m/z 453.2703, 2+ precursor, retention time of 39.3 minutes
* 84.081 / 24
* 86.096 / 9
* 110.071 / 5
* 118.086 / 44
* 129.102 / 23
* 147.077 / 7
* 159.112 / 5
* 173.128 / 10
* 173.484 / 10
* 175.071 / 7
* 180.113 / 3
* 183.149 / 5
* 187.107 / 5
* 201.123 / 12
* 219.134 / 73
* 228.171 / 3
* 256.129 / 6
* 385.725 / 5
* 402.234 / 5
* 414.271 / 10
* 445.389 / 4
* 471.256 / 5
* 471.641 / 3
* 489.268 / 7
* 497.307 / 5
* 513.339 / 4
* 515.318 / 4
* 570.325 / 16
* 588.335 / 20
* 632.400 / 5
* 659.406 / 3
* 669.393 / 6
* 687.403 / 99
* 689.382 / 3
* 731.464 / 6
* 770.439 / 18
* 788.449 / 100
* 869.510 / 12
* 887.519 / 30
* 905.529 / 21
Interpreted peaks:
118.086	y1
219.134	y2
632.400	y6
731.464	y7
175.071	b2
402.234	b4
489.268	b5
588.335	b6
687.403	b7
788.449	b8
201.123	y2-H2O
256.129	b3-H2O
471.256	b5-H2O
570.325	b6-H2O
669.393	b7-H2O
770.439	b8-H2O
385.725	b8-H2O++
147.077	a2
659.406	a7
905.529	p
159.112	int. SV-CO
187.107	int. SV
228.171	int. VK
414.271	int. VKSV
84.081	immonium K-NH3
Matches:
- SSVKSVVTV - near certain, 99%
Molecular formula: C39H72N10O14 | Monoisotopic mass: 904.5229 Da | Share of listed intensity explained: 80% | Backbone bonds with an ion: 7 of 8

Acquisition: Sample source (organism): Homo sapiens. Recorded for this sample: run type: fraction series; strain: SK-N-MC expressing HLA-A*02:01; material: cells; health: Ewing sarcoma; treatment: untreated; extract: HLA class I peptides (bb7.2 immunoprecipitation); fraction: 5. Take into account that no protease digestion was applied to these peptides. The peptides were measured on Orbitrap Fusion.